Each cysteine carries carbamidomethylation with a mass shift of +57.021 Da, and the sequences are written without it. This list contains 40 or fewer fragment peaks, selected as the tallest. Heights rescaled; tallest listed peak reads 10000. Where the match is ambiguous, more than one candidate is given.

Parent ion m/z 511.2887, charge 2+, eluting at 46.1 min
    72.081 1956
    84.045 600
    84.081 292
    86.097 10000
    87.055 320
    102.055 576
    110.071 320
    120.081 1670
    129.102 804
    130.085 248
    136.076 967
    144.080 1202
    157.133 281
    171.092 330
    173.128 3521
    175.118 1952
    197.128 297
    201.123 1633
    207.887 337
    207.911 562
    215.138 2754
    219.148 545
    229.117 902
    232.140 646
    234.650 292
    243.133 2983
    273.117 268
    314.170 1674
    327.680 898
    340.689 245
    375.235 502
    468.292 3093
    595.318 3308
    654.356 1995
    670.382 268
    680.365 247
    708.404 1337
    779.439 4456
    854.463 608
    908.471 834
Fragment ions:
175.118,y1
375.235,y3
595.318,y5
708.404,y6
779.439,y7
243.133,b2
314.170,b3
215.138,a2
173.128,VT-CO internal
201.123,VT internal
72.081,imm(V)
84.045,imm(E-H2O)
86.097,imm(L/I)
102.055,imm(E)
136.076,imm(Y)
Matches:
1) LEALGYVTR	very strong
Modifications: none | Molecular formula: C46H76N12O14 | Calculated monoisotopic mass: 1020.5604 Da | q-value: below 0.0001 | Protein: MarR family transcriptional regulator (RAM_17470, A0A9R0NWS1) | Residues whose order the peaks leave open: L1-E2, G5-Y6, V7-T8

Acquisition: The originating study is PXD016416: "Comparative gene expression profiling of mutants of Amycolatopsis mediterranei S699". In terms of species, the sample is from Amycolatopsis mediterranei S699. The sample: material: cells. Digestion: trypsin. The instrument was Q Exactive.